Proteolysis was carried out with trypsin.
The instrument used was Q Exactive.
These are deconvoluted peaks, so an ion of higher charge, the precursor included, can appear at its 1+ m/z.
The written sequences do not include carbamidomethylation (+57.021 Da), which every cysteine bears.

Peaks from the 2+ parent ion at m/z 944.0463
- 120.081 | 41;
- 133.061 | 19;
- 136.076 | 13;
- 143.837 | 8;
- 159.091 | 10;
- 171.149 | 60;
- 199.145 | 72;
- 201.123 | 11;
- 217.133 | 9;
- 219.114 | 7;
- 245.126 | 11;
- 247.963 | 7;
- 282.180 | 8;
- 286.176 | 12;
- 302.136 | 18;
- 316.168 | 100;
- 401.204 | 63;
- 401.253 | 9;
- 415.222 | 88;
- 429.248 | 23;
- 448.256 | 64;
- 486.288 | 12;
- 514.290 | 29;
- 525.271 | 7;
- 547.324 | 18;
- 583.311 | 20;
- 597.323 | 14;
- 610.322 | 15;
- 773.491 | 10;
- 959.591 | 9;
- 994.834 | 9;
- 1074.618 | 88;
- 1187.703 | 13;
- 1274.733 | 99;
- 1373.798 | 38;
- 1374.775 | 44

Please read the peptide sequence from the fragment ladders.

The precursor m/z of 944.0463 at charge 2+ translates to a neutral mass of 1886.078 Da.

y series (read from the C-terminus; start 19.018, water plus a proton):
y? 448.256: +429.238 = a stretch that the mass alone does not identify
y? 547.324: +99.068 = V
y? 773.491: +226.167 = possibly L/I + L/I
y? 959.591: +186.100 = tentatively S + V, order unknown
y? 1074.618: +115.027 = D
y? 1187.703: +113.085 = L/I
y? 1274.733: +87.030 = S
y? 1373.798: +99.065 = V
From the end of the y ladder to the whole peptide (MH+): 513.29 = a stretch that the mass alone does not identify

b-ion series, N-terminus onward, starting at 1.007 (a proton):
b2 199.145: +198.138 = possibly V + V
b3 286.176: +87.031 = S
b4 401.204: +115.028 = D
b5 514.290: +113.086 = L/I

Sequence with mass gaps: <198.138>SDLVSLD<186.100><226.167>V<429.238>. Any L could be I.

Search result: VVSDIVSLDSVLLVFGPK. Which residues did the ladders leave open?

198.138 = VV (calculated 198.137)
186.100 = SV (calculated 186.100)
226.167 = LL (calculated 226.168)
429.238 = FGPK (calculated 429.238)
The peptide's calculated mass is 1886.076 Da.

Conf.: confident
Ions assigned: 1274.733: y12, 415.222: VSDI internal, 1074.618: y10, 199.145: b2, 448.256: y4, 401.204: b4, 171.149: a2, 120.081: imm(F), 1373.798: y13, 514.290: b5, 547.324: y5, 302.136: VSD internal, 1187.703: y11, 286.176: b3, 201.123: SL internal, 773.491: y7, 959.591: y9